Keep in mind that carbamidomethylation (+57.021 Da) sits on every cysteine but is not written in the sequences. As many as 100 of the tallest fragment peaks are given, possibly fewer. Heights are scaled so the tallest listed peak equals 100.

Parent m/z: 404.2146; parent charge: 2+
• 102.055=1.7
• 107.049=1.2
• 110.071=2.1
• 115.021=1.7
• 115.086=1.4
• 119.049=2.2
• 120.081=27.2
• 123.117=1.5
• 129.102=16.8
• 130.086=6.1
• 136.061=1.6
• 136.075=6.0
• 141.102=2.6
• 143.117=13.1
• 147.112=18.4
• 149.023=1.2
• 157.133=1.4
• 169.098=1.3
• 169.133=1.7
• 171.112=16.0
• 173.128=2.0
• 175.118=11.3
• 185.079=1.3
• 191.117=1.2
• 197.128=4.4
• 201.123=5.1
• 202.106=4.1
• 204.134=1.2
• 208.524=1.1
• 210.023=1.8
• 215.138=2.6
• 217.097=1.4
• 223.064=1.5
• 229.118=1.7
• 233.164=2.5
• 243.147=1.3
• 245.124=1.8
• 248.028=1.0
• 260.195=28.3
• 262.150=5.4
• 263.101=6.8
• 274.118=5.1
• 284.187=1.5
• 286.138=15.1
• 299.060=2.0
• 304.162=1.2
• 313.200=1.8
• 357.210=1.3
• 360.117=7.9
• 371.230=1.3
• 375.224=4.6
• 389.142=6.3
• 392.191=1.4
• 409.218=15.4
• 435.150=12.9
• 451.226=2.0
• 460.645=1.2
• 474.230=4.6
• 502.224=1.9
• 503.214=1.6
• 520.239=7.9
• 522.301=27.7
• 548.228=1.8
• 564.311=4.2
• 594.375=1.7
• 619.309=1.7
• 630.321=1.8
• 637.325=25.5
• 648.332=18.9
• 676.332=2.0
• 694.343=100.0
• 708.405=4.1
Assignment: IGS[+27.9949]FDLK - 90%
Monoisotopic mass: 806.4174 Da
Precursor error: -3.4 ppm
Intensity explained: 68%
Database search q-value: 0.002
Protein match: Delta(14)-sterol reductase (erg24, Q54PP1)
Residues: 221-227
Taxon: Dictyostelium discoideum
Peak assignments: 120.081 immonium F | 129.102 y1-H2O | 130.086 y1-NH3 | 143.117 a2 | 147.112 y1 | 171.112 b2 | 201.123 internal DL-CO | 229.118 internal DL | 260.195 y2 | 263.101 internal S[+27.9949]F | 286.138 b3 | 357.210 y3-H2O | 375.224 y3 | 435.150 internal GS[+27.9949]FD | 520.239 a5 | 522.301 y4 | 548.228 b5 | 619.309 y5-H2O | 637.325 y5 | 676.332 y6-H2O | 694.343 y6

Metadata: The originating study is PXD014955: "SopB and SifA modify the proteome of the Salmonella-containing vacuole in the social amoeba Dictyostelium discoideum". Species in the dataset: Dictyostelium discoideum and Salmonella enterica subsp. enterica serovar Typhimurium str. 14028S. Proteolysis: trypsin. Fragmentation was carried out by HCD, with Q Exactive as the instrument.